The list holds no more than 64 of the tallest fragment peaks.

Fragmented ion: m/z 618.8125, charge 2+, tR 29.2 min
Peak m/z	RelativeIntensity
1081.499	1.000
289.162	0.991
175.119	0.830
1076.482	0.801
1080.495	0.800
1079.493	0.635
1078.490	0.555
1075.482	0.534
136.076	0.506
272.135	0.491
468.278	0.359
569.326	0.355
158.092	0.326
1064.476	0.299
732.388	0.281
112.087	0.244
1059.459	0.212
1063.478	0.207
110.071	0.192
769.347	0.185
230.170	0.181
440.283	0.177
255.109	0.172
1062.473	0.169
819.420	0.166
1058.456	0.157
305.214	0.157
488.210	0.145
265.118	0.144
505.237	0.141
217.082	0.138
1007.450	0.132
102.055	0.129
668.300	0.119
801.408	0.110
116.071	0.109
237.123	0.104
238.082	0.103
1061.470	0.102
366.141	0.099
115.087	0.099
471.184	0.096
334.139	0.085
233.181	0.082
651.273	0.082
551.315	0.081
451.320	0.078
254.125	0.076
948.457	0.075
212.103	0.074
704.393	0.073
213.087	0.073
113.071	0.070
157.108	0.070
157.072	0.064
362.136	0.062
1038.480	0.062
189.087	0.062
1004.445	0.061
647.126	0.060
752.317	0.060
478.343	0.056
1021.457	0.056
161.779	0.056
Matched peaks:
* 175.119 = y1
* 289.162 = y2
* 505.237 = y4
* 668.300 = y5
* 769.347 = y6
* 468.278 = b1
* 569.326 = b2
* 732.388 = b3
* 819.420 = b4
* 948.457 = b5
* 157.108 = y1-H2O
* 158.092 = y1-NH3
* 272.135 = y2-NH3
* 488.210 = y4-NH3
* 651.273 = y5-NH3
* 752.317 = y6-NH3
* 551.315 = b2-H2O
* 801.408 = b4-H2O
* 440.283 = a1
* 704.393 = a3
* 102.055 = imm. E
* 112.087 = imm. R-NH3
* 136.076 = imm. Y
* 305.214 = tag ion
Suggested sequence: [TMTpro]-YTYSENR
Confidence: secure
Modifications: a TMTpro tag on the N-terminus; Elemental formula: C48[13C]7H82N12[15N]2O18; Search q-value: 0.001; Protein match: Parkinson disease protein 7 (PARK7, Q99497); Position in protein: 139-145; Species: Homo sapiens; Termini: one end was not made by the enzyme; Stretches of unproven order: none

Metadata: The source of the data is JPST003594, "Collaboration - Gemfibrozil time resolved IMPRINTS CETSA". The sample comes from Homo sapiens. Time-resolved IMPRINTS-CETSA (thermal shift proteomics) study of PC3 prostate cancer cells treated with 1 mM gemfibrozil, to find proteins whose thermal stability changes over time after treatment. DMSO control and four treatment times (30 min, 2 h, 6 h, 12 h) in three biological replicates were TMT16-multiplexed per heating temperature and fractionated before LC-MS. Experimental condition: strain: PC3; fraction: 5. Proteolytic enzyme: trypsin. Tandem mass spectra were obtained on Q Exactive by means of HCD fragmentation.